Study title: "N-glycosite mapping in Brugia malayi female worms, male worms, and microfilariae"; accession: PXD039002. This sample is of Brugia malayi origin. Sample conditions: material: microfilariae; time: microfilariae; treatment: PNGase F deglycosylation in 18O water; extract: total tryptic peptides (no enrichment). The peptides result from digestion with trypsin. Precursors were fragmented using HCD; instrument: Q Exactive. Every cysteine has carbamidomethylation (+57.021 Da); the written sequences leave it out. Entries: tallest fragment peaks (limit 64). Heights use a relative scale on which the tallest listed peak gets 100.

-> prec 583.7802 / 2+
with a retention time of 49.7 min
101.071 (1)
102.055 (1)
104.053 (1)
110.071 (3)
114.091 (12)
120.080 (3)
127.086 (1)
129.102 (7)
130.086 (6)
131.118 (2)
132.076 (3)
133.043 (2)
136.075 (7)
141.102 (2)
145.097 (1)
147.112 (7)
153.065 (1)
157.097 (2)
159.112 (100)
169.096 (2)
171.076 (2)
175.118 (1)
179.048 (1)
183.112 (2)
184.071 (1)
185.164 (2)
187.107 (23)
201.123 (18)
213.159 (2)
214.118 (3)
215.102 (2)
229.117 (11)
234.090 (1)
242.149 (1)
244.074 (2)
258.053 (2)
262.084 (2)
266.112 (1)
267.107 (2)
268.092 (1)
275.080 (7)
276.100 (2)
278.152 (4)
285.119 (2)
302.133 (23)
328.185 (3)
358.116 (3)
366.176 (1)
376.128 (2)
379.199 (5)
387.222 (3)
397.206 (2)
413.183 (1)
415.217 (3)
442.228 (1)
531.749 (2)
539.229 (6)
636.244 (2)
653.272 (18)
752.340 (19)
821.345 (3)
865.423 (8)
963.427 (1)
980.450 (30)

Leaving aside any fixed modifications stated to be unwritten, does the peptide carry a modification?
None to report.

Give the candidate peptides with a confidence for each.
SVDLVNCTMK
How sure: secure
Not ruled out: none

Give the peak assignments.
y1 +K (147.112) | y2 +M (278.152) | y3 +T (379.199) | y4 +C (539.229) | y5 +N (653.272) | y6 +V (752.340) | y7 +L (865.423) | y8 +D (980.450) | b2 +SV (187.107) | b3 +D (302.133) | b4 +L (415.217) | y1-H2O (129.102) | y1-NH3 (130.086) | y5-NH3 (636.244) | y8-NH3 (963.427) | y9-NH3(2+) (531.749) | b2-H2O (169.096) | b4-H2O (397.206) | a2 (159.112) | a4 (387.222) | LV-CO internal (185.164) | DL-CO internal (201.123) | LV internal (213.159) | VN internal (214.118) | VD internal (215.102) | DL internal (229.117) | CT-CO internal (234.090) | CT-H2O internal (244.074) | CT internal (262.084) | NC internal (275.080) | VDL internal (328.185) | NCT-H2O internal (358.116) | NCT internal (376.128) | DLVN internal (442.228) | imm M (104.053) | imm C(cam) (133.043)

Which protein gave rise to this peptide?
Bm8921 (Bm8921, A0A0J9XNK3), residues 363 to 372.